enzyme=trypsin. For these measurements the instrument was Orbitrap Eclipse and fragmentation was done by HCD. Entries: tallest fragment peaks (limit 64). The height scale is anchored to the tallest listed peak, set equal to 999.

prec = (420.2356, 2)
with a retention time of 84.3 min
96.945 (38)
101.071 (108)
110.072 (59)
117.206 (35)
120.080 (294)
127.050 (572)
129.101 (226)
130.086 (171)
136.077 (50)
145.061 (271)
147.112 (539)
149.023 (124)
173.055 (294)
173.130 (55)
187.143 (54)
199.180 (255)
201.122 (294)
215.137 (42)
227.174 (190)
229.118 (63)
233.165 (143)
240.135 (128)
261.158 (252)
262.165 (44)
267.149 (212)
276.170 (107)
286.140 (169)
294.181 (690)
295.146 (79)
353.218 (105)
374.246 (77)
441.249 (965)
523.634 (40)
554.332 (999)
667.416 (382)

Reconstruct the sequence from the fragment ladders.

Precursor at m/z 420.2356 and 2+, hence neutral mass 838.457 Da.

With water plus a proton (19.018) as the starting point, the y ladder from the C-terminus reads:
y1 147.112: +128.094 = K
y2 294.181: +147.069 = F
y3 441.249: +147.068 = F
y4 554.332: +113.083 = L/I
y5 667.416: +113.084 = L/I
Whole peptide (MH+) minus the last y ion: 172.05 = possibly D + G

b ladder as read from the N-terminus, with a proton (1.007) as the base:
b2 173.055: +172.048 = possibly D + G
b3 286.140: +113.085 = L/I

The steps fix (172.048 Da)LLFFK, where a mass stands for residues that they leave open. L stands for leucine or isoleucine, which have the same mass.

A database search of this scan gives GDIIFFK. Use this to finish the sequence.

- GD: calculated 172.048, observed 172.048
Total: 838.459 Da calculated, 838.457 Da from the precursor.

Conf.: 0.99
Labelled peaks:
| m/z | ion |
|---|---|
| 120.08 | imm(F) |
| 129.10 | y1-H2O |
| 130.09 | y1-NH3 |
| 145.06 | a2 |
| 147.11 | y1 |
| 173.06 | b2 |
| 199.18 | II-CO internal |
| 201.12 | DI-CO internal |
| 227.17 | II internal |
| 229.12 | DI internal |
| 233.17 | IF-CO internal |
| 261.16 | IF internal |
| 276.17 | y2-H2O |
| 286.14 | b3 |
| 294.18 | y2 |
| 374.25 | IIF internal |
| 441.25 | y3 |
| 554.33 | y4 |
| 667.42 | y5 |